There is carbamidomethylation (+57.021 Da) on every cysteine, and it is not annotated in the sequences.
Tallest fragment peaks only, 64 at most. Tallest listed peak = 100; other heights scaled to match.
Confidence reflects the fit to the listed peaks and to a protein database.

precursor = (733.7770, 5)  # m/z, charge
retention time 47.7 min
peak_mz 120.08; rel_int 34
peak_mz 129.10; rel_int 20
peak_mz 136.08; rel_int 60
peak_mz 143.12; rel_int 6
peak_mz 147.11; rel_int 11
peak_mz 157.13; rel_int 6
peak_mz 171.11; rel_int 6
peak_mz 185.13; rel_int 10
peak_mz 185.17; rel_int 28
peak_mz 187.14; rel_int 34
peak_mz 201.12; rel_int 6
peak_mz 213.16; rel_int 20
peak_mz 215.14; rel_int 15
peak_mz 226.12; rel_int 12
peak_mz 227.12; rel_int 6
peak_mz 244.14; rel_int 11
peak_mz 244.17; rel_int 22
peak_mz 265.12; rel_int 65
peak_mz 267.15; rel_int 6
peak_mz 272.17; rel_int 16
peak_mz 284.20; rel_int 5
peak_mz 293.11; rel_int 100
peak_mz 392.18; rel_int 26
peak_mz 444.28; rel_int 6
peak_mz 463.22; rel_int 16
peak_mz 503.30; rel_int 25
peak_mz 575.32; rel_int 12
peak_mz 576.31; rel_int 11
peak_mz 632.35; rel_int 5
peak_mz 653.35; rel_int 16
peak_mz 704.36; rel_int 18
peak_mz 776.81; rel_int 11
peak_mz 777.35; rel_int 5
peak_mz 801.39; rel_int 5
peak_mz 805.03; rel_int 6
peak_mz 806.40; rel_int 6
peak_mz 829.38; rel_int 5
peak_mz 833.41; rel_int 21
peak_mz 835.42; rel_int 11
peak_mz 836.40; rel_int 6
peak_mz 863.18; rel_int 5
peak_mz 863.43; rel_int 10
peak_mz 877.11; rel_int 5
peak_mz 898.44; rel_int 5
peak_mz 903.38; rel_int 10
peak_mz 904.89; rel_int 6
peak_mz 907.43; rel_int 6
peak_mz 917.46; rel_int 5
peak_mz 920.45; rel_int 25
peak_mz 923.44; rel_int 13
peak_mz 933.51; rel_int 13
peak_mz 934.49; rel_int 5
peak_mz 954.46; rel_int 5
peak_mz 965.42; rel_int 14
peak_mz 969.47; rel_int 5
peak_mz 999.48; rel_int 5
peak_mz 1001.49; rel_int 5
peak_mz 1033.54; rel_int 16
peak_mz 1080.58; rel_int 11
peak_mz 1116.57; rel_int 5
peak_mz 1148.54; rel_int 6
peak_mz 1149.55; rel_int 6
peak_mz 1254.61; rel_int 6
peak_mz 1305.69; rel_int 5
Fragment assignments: 147.11 -> y1, 244.17 -> y2, 444.28 -> y4, 575.32 -> y5, 704.36 -> y6, 833.41 -> y7, 920.45 -> y8, 1033.54 -> y9, 1148.54 -> y10, 129.10 -> y1-18, 1149.55 -> y10 13C
Match: [Carbamyl]-APEVQIRTPRVNCPEKVIICLDLSEEMSLPK (confidence 90%)
Chemical formula: C157H266N44O50S3; Calculated mass: 3663.8787 Da; Precursor error: -8.2 ppm; Source protein: BRISC and BRCA1-A complex member 1 (BABAM1, Q9NWV8); Protein positions: 79-109; Species: Homo sapiens; Residues whose order the peaks leave open: A1-L21, S28-L29

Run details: The biological source of the sample is Homo sapiens. Which fragmentation method? HCD.